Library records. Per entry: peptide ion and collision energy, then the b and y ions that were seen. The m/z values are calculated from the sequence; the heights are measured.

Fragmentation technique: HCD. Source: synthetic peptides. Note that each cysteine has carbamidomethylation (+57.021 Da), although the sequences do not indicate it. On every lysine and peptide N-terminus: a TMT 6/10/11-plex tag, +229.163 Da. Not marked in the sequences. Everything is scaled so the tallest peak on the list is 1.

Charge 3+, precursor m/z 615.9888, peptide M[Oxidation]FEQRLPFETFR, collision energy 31
mz:175.119 ab:0.29 = y1+
mz:398.703 ab:0.12 = y6++
mz:423.235 ab:0.18 = y3+
mz:469.242 ab:0.12 = b5++
mz:597.325 ab:1.00 = y9++
mz:653.317 ab:0.29 = b3+
mz:699.346 ab:0.06 = y5+
mz:712.366 ab:0.12 = b9++
mz:735.380 ab:0.12 = y11++
mz:762.890 ab:0.12 = b10++
mz:796.399 ab:0.47 = y6+
mz:836.424 ab:0.06 = b11++
mz:909.483 ab:0.18 = y7+

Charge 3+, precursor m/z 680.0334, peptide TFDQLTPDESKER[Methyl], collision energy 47
mz:189.135 ab:0.56 = y1+
mz:318.177 ab:0.04 = y2+
mz:331.218 ab:0.29 = b1+
mz:381.737 ab:0.06 = y4++
mz:446.258 ab:0.11 = y5++
mz:478.286 ab:0.20 = b2+
mz:552.298 ab:0.04 = y7++
mz:593.313 ab:1.00 = b3+
mz:602.822 ab:0.01 = y8++
mz:721.372 ab:0.43 = b4+
mz:723.393 ab:0.02 = y10++
mz:762.467 ab:0.03 = y4+
mz:834.456 ab:0.07 = b5+
mz:891.510 ab:0.06 = y5+
mz:925.483 ab:0.05 = b12++
mz:935.504 ab:0.03 = b6+
mz:1006.537 ab:0.02 = y6+
mz:1103.589 ab:0.10 = y7+
mz:1147.583 ab:0.01 = b8+
mz:1204.637 ab:0.02 = y8+
mz:1317.721 ab:0.01 = y9+

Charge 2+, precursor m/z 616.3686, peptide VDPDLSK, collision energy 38
mz:329.239 ab:0.20 = b1+
mz:376.276 ab:0.20 = y1+
mz:444.266 ab:1.00 = b2+
mz:463.308 ab:0.13 = y2+
mz:576.392 ab:0.33 = y3+
mz:656.345 ab:0.21 = b4+
mz:691.419 ab:0.04 = y4+
mz:769.429 ab:0.04 = b5+
mz:788.472 ab:0.72 = y5+
mz:856.461 ab:0.03 = b6+
mz:903.498 ab:0.11 = y6+

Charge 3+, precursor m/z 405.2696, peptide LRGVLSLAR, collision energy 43
mz:175.119 ab:1.00 = y1+
mz:246.156 ab:0.20 = y2+
mz:250.181 ab:0.20 = b2++
mz:278.692 ab:0.12 = b3++
mz:328.226 ab:0.10 = b4++
mz:343.254 ab:0.29 = b1+
mz:359.240 ab:0.18 = y3+
mz:384.768 ab:0.14 = b5++
mz:428.284 ab:0.39 = b6++
mz:436.277 ab:0.03 = y8++
mz:446.272 ab:0.74 = y4+
mz:484.826 ab:0.05 = b7++
mz:556.377 ab:0.01 = b3+
mz:559.356 ab:0.36 = y5+
mz:655.445 ab:0.04 = b4+
mz:658.425 ab:0.04 = y6+
mz:715.446 ab:0.17 = y7+
mz:768.529 ab:0.03 = b5+
mz:855.561 ab:0.09 = b6+

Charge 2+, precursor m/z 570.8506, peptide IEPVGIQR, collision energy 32
mz:175.119 ab:0.64 = y1+
mz:303.178 ab:0.04 = y2+
mz:343.254 ab:0.41 = b1+
mz:416.262 ab:0.04 = y3+
mz:472.297 ab:0.80 = b2+
mz:569.350 ab:0.07 = b3+
mz:572.352 ab:0.03 = y5+
mz:668.418 ab:0.26 = b4+
mz:669.404 ab:1.00 = y6+
mz:725.440 ab:0.69 = b5+
mz:798.447 ab:0.59 = y7+
mz:838.524 ab:0.52 = b6+
mz:966.582 ab:0.37 = b7+

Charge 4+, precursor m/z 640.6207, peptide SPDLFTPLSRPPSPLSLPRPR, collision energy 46
mz:175.119 ab:0.14 = y1+
mz:263.166 ab:0.04 = y4++
mz:272.172 ab:0.11 = y2+
mz:317.202 ab:0.25 = b1+
mz:319.708 ab:0.02 = y5++
mz:458.277 ab:0.02 = y12+++
mz:468.293 ab:0.05 = y8++
mz:511.809 ab:0.03 = y9++
mz:525.326 ab:0.09 = y4+
mz:529.282 ab:1.00 = b3+
mz:557.334 ab:0.03 = y15+++
mz:560.335 ab:0.06 = y10++
mz:608.862 ab:0.09 = y11++
mz:638.410 ab:0.02 = y5+
mz:642.366 ab:0.45 = b4+
mz:672.380 ab:0.03 = b10++
mz:725.442 ab:0.04 = y6+
mz:730.428 ab:0.02 = y13++
mz:789.434 ab:0.15 = b5+
mz:812.948 ab:0.02 = b13++
mz:835.497 ab:0.05 = y15++
mz:890.482 ab:0.04 = b6+
mz:935.578 ab:0.03 = y8+
mz:959.555 ab:0.01 = y17++
mz:987.535 ab:0.01 = b7+
mz:1022.611 ab:0.02 = y9+
mz:1119.663 ab:0.02 = y10+
mz:1216.716 ab:0.05 = y11+

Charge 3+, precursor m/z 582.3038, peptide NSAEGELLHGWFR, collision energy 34
mz:175.119 ab:0.20 = y1+
mz:322.187 ab:0.06 = y2+
mz:344.213 ab:0.04 = b1+
mz:351.677 ab:0.89 = y5++
mz:408.219 ab:0.13 = y6++
mz:431.245 ab:0.08 = b2+
mz:464.761 ab:0.09 = y7++
mz:502.282 ab:0.19 = b3+
mz:508.267 ab:0.12 = y3+
mz:557.793 ab:0.08 = y9++
mz:565.288 ab:1.00 = y4+
mz:590.812 ab:0.12 = b9++
mz:619.322 ab:0.09 = b10++
mz:631.325 ab:0.25 = b4+
mz:688.346 ab:0.24 = b5+
mz:702.347 ab:0.89 = y5+
mz:712.362 ab:0.02 = b11++
mz:785.896 ab:0.04 = b12++
mz:815.431 ab:0.27 = y6+
mz:817.389 ab:0.84 = b6+
mz:928.515 ab:0.06 = y7+
mz:930.473 ab:0.45 = b7+
mz:1043.557 ab:0.23 = b8+
mz:1114.579 ab:0.03 = y9+

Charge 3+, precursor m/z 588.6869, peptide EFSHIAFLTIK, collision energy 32
mz:365.690 ab:0.88 = b4++
mz:376.276 ab:0.30 = y1+
mz:422.232 ab:0.45 = b5++
mz:457.750 ab:1.00 = b6++
mz:489.360 ab:0.27 = y2+
mz:506.281 ab:0.02 = b2+
mz:531.284 ab:0.36 = b7++
mz:587.827 ab:0.06 = b8++
mz:590.407 ab:0.63 = y3+
mz:593.313 ab:0.16 = b3+
mz:638.350 ab:0.03 = b9++
mz:703.492 ab:0.31 = y4+
mz:730.372 ab:0.40 = b4+
mz:843.456 ab:0.05 = b5+
mz:850.560 ab:0.29 = y5+
mz:914.493 ab:0.04 = b6+
mz:921.597 ab:0.30 = y6+
mz:1034.681 ab:0.02 = y7+
mz:1061.562 ab:0.02 = b7+

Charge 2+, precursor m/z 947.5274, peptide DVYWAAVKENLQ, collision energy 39
mz:147.076 ab:0.02 = y1+
mz:345.197 ab:1.00 = b1+
mz:444.266 ab:0.50 = b2+
mz:607.329 ab:0.55 = b3+
mz:696.408 ab:0.10 = b8++
mz:760.929 ab:0.10 = b9++
mz:793.408 ab:0.27 = b4+
mz:817.951 ab:0.20 = b10++
mz:860.504 ab:0.19 = y5+
mz:864.445 ab:0.29 = b5+
mz:874.493 ab:0.06 = b11++
mz:935.482 ab:0.25 = b6+
mz:959.572 ab:0.04 = y6+
mz:1030.609 ab:0.07 = y7+
mz:1034.551 ab:0.11 = b7+
mz:1101.646 ab:0.08 = y8+
mz:1287.726 ab:0.04 = y9+
mz:1450.789 ab:0.03 = y10+

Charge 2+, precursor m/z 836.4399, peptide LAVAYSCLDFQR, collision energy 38
mz:175.119 ab:0.46 = y1+
mz:303.178 ab:0.09 = y2+
mz:343.254 ab:0.65 = b1+
mz:414.291 ab:0.76 = b2+
mz:450.246 ab:1.00 = y3+
mz:513.360 ab:0.42 = b3+
mz:565.273 ab:0.06 = y4+
mz:584.397 ab:0.39 = b4+
mz:678.357 ab:0.03 = y5+
mz:747.460 ab:0.14 = b5+
mz:834.492 ab:0.08 = b6+
mz:838.388 ab:0.03 = y6+
mz:925.420 ab:0.06 = y7+
mz:994.523 ab:0.05 = b7+
mz:1088.483 ab:0.07 = y8+
mz:1107.607 ab:0.02 = b8+
mz:1159.520 ab:0.13 = y9+
mz:1222.634 ab:0.11 = b9+
mz:1258.589 ab:0.08 = y10+
mz:1329.626 ab:0.15 = y11+
mz:1497.761 ab:0.02 = b11+

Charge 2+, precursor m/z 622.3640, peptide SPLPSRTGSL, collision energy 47
mz:132.102 ab:0.13 = y1+
mz:219.134 ab:0.15 = y2+
mz:276.155 ab:0.01 = y3+
mz:317.202 ab:0.82 = b1+
mz:359.198 ab:0.05 = y7++
mz:377.203 ab:0.03 = y4+
mz:414.255 ab:0.12 = b2+
mz:434.266 ab:0.04 = b6++
mz:513.301 ab:0.01 = b8++
mz:527.339 ab:1.00 = b3+
mz:533.304 ab:0.04 = y5+
mz:556.817 ab:0.04 = b9++
mz:620.336 ab:0.05 = y6+
mz:624.392 ab:0.02 = b4+
mz:711.424 ab:0.09 = b5+
mz:717.389 ab:0.26 = y7+
mz:830.473 ab:0.04 = y8+
mz:927.526 ab:0.20 = y9+

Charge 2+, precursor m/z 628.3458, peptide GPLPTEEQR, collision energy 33
mz:175.119 ab:0.33 = y1+
mz:287.192 ab:0.34 = b1+
mz:303.178 ab:1.00 = y2+
mz:384.244 ab:0.03 = b2+
mz:432.220 ab:0.23 = y3+
mz:497.328 ab:0.58 = b3+
mz:561.263 ab:0.02 = y4+
mz:594.381 ab:0.01 = b4+
mz:662.310 ab:0.02 = y5+
mz:695.429 ab:0.11 = b5+
mz:759.363 ab:0.21 = y6+
mz:824.472 ab:0.26 = b6+
mz:872.447 ab:0.01 = y7+
mz:953.514 ab:0.38 = b7+
mz:969.500 ab:0.17 = y8+
mz:1081.573 ab:0.11 = b8+

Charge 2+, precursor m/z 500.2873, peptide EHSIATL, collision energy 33
mz:132.102 ab:0.17 = y1+
mz:233.150 ab:0.55 = y2+
mz:304.187 ab:0.06 = y3+
mz:348.698 ab:0.69 = b4++
mz:359.213 ab:0.09 = b1+
mz:384.216 ab:0.95 = b5++
mz:434.740 ab:0.21 = b6++
mz:496.272 ab:0.34 = b2+
mz:583.304 ab:1.00 = b3+
mz:696.388 ab:0.48 = b4+
mz:767.425 ab:0.44 = b5+
mz:868.473 ab:0.04 = b6+

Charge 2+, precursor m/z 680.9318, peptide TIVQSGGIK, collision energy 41
mz:331.218 ab:1.00 = b1+
mz:376.276 ab:0.73 = y1+
mz:444.302 ab:0.94 = b2+
mz:489.360 ab:0.12 = y2+
mz:543.370 ab:0.60 = b3+
mz:546.381 ab:0.19 = y3+
mz:603.403 ab:0.36 = y4+
mz:671.429 ab:0.45 = b4+
mz:690.435 ab:0.60 = y5+
mz:758.461 ab:0.13 = b5+
mz:815.482 ab:0.10 = b6+
mz:818.493 ab:0.39 = y6+
mz:872.504 ab:0.25 = b7+
mz:917.562 ab:0.35 = y7+
mz:985.588 ab:0.11 = b8+
mz:1030.646 ab:0.16 = y8+